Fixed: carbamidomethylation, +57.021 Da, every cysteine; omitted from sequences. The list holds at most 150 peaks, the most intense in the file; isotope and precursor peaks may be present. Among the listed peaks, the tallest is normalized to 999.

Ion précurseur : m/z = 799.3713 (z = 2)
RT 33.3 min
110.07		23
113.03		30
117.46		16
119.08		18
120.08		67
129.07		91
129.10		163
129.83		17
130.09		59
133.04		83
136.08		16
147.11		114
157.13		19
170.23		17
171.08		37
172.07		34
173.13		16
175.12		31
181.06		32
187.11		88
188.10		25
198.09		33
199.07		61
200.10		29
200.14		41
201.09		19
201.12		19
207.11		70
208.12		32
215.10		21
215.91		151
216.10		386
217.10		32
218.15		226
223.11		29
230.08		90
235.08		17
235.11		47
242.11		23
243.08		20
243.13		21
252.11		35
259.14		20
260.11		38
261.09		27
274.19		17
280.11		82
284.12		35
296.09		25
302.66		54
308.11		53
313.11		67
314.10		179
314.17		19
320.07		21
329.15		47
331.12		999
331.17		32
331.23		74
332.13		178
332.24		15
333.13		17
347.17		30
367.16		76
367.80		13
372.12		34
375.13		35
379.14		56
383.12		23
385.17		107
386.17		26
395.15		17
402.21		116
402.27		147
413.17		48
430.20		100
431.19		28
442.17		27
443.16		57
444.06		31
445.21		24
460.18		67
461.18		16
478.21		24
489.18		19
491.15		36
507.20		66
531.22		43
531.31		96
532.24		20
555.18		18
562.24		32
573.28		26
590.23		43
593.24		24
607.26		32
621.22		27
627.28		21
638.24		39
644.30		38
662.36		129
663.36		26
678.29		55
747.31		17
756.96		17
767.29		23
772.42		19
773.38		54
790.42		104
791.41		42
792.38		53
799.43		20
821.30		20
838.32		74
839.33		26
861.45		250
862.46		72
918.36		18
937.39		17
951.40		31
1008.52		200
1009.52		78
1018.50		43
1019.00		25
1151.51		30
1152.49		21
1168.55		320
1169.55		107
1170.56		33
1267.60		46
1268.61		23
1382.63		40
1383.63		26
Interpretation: TNDVCFAQMEAIAK (99%)
Elemental formula: C67H108N18O23S2 | Theoretical neutral mass: 1596.7276 Da | Precursor error: +0.3 ppm | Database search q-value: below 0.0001 | Protein: Triosephosphate isomerase (EmuJ_000416400, A0A068XX27) | Residues: 138-151 | Taxon: Echinococcus multilocularis
Marked peaks: 147.11 y1, 218.15 y2, 331.23 y3, 402.27 y4, 531.31 y5, 662.36 y6, 790.42 y7, 861.45 y8, 1008.52 y9, 1168.55 y10, 1267.60 y11, 1382.63 y12, 216.10 b2, 331.12 b3, 430.20 b4, 590.23 b5, 129.10 y1-H2O, 130.09 y1-NH3, 200.14 y2-H2O, 201.12 y2-NH3, 772.42 y7-H2O, 773.38 y7-NH3, 1151.51 y10-NH3, 198.09 b2-H2O, 199.07 b2-NH3, 313.11 b3-H2O, 314.10 b3-NH3, 413.17 b4-NH3, 918.36 b8-H2O, 188.10 a2, 187.11 internal DV-CO, 200.10 internal AQ, 201.09 internal EA, 215.10 internal DV, 230.08 internal ND, 243.08 internal ME-H2O, 260.11 internal VC, 261.09 internal ME, 280.11 internal CF-CO, 308.11 internal CF, 314.17 internal EAI, 329.15 internal NDV, 332.13 internal MEA, 347.17 internal FAQ, 375.13 internal DVC, 379.14 internal CFA, 445.21 internal MEAI, 460.18 internal AQME, 489.18 internal NDVC, 507.20 internal CFAQ, 120.08 imm F, 133.04 imm C(cam), 217.10 b2+i, 663.36 y6+i, 862.46 y8+i, 1009.52 y9+i, 1169.55 y10+i, 1170.56 y10+2i, 1268.61 y11+i, 1383.63 y12+i

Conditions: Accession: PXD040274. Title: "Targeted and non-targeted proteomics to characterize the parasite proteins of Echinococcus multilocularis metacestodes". Organism(s): Echinococcus multilocularis. Experimental condition: material: metacestode vesicle tissue; method: nanoLC C18, Q Exactive, data-dependent label-free. Proteins were subjected to digestion with trypsin. Fragmentation was done with HCD.